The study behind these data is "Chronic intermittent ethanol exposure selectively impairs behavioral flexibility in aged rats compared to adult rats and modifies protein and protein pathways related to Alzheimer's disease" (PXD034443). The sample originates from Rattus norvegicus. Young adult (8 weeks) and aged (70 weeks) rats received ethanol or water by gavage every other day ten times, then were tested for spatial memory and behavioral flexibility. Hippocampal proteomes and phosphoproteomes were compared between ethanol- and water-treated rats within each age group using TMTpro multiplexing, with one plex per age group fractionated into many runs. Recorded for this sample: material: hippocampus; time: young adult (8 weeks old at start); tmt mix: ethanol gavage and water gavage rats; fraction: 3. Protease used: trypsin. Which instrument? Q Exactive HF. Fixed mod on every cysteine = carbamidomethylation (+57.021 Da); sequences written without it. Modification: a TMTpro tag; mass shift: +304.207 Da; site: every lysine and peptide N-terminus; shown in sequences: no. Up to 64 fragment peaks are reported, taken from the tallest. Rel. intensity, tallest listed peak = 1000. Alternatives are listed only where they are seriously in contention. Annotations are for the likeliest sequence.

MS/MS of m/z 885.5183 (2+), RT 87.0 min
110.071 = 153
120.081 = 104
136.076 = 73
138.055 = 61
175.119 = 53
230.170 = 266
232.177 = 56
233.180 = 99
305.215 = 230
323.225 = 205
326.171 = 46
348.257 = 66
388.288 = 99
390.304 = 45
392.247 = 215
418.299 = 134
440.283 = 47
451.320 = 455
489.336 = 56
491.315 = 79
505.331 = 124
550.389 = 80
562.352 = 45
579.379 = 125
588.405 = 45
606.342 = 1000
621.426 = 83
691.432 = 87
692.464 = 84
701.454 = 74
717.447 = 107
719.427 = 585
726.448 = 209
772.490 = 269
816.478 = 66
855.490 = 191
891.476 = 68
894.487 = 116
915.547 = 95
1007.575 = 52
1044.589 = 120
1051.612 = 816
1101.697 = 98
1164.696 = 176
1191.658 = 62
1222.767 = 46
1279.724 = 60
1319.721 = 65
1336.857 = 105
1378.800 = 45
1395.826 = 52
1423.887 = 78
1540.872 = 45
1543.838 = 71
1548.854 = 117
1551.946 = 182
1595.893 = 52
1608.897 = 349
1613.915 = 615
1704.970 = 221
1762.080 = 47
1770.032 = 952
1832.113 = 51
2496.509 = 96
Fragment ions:
451.320	y1
579.379	y2
726.448	y3
855.490	y4
1051.612	y6
1164.696	y7
1279.724	y8
1378.800	y9
392.247	b1
491.315	b2
606.342	b3
719.427	b4
816.478	b5
915.547	b6
1044.589	b7
1191.658	b8
1319.721	b9
562.352	y2-NH3
691.432	a4
1770.032	parent
326.171	internal DIP
120.081	imm F
305.215	whole tag
Rank 1: SVDIPVEFQK
Est. probability: 0.99
Modified residues: only the fixed ones | Calculated monoisotopic mass: 1769.0220 Da | Intensity explained: 55% | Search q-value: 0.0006 | Source protein: Secretory carrier-associated membrane protein 1 (Scamp1, P56603) | Taxon: Rattus norvegicus | Precursor neutral mass: 1769.022 Da | Specificity: one end was not made by the enzyme